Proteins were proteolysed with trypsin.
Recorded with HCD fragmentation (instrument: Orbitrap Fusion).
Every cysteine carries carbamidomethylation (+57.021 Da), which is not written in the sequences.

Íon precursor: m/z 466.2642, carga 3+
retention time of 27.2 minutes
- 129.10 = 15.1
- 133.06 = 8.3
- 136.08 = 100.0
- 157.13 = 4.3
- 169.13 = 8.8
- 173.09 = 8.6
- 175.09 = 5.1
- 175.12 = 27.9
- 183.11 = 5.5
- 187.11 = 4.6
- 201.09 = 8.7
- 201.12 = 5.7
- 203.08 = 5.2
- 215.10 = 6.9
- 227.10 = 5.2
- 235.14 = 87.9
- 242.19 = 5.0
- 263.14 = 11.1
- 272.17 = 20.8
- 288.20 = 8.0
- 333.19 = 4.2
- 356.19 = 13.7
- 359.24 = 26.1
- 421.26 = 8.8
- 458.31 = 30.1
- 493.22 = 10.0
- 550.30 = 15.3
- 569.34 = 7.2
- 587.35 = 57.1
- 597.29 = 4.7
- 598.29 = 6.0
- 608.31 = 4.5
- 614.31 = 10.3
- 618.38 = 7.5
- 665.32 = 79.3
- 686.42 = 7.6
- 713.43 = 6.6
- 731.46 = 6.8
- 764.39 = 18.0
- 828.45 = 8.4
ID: LKENEPVEVALR - confident
Theoretical neutral mass: 1395.7722 Da
Bonds covered: 8 of 11
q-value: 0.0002
Precursor neutral mass: 1395.771 Da
Order not fixed by the main ion series: L1-K2, E3-E5
Matched peaks:
- 129.10 = 15.1 (n/a)
- 133.06 = 8.3 (n/a)
- 136.08 = 100.0 (n/a)
- 157.13 = 4.3 (n/a)
- 169.13 = 8.8 (n/a)
- 173.09 = 8.6 (n/a)
- 175.09 = 5.1 (n/a)
- 175.12 = 27.9 (y1)
- 183.11 = 5.5 (n/a)
- 187.11 = 4.6 (n/a)
- 201.09 = 8.7 (n/a)
- 201.12 = 5.7 (n/a)
- 203.08 = 5.2 (n/a)
- 215.10 = 6.9 (n/a)
- 227.10 = 5.2 (n/a)
- 235.14 = 87.9 (n/a)
- 242.19 = 5.0 (b2)
- 263.14 = 11.1 (n/a)
- 272.17 = 20.8 (n/a)
- 288.20 = 8.0 (y2)
- 333.19 = 4.2 (n/a)
- 356.19 = 13.7 (b6^2)
- 359.24 = 26.1 (y3)
- 421.26 = 8.8 (n/a)
- 458.31 = 30.1 (y4)
- 493.22 = 10.0 (n/a)
- 550.30 = 15.3 (n/a)
- 569.34 = 7.2 (y5-H2O)
- 587.35 = 57.1 (y5)
- 597.29 = 4.7 (n/a)
- 598.29 = 6.0 (n/a)
- 608.31 = 4.5 (n/a)
- 614.31 = 10.3 (b5)
- 618.38 = 7.5 (n/a)
- 665.32 = 79.3 (n/a)
- 686.42 = 7.6 (y6)
- 713.43 = 6.6 (n/a)
- 731.46 = 6.8 (n/a)
- 764.39 = 18.0 (n/a)
- 828.45 = 8.4 (n/a)